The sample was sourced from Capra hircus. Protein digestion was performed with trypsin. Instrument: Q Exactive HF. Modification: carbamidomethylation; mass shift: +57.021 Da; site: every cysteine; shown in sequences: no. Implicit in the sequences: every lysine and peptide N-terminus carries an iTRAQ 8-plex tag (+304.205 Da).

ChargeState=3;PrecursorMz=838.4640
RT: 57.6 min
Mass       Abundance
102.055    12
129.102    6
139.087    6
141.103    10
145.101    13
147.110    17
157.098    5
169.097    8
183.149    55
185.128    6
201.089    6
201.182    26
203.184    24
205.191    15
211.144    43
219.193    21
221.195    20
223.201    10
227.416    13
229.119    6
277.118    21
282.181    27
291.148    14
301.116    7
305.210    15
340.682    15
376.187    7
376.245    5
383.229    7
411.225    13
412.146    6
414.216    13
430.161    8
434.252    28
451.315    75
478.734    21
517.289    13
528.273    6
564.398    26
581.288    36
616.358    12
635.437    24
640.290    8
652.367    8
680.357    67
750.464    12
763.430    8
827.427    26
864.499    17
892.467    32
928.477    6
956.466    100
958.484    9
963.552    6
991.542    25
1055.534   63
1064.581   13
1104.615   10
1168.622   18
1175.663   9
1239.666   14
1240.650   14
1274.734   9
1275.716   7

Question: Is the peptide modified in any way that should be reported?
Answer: Yes, it is modified: oxidation on M2.

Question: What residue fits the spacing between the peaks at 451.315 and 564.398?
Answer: Taking the difference yields 113.083, in agreement with leucine or isoleucine (L/I), residue mass 113.084.

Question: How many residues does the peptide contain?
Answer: Residue count: 17.

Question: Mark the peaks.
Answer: 102.055 Imm-E, 141.103 internal AP-28, 169.097 internal AP, 183.149 internal PL-28, 185.128 internal LA, 211.144 internal PL, 229.119 internal EV, 277.118 internal FE, 282.181 internal LAP, 305.210 tag ion, 376.187 internal VFE, 411.225 internal PLAE, 434.252 b1, 451.315 y1, 517.289 b2-64, 564.398 y2, 581.288 b2, 616.358 b3-64, 635.437 y3, 640.290 internal PLAEND, 652.367 a3, 680.357 b3, 750.464 y4, 763.430 b4-64, 827.427 b4, 864.499 y5, 892.467 b5-64, 928.477 a5, 956.466 b5, 991.542 b6-64, 1055.534 b6, 1064.581 y7, 1104.615 b7-64, 1168.622 b7, 1175.663 b8-64, 1239.666 b8, 1274.734 y9

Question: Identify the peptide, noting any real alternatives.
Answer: EM(ox)VFEVLAPLAENDAIK
Assignment confidence: 99%

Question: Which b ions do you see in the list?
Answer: b1, b2, b3, b4, b5, b6, b7 and b8.

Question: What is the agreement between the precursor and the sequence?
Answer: Theoretical m/z 838.4642; mass error -0.3 ppm.

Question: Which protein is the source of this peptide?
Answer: Rap1 GTPase-GDP dissociation stimulator 1 (A0A8C2QW42), residues 264 to 280 (other genes whose proteins hold it: 8).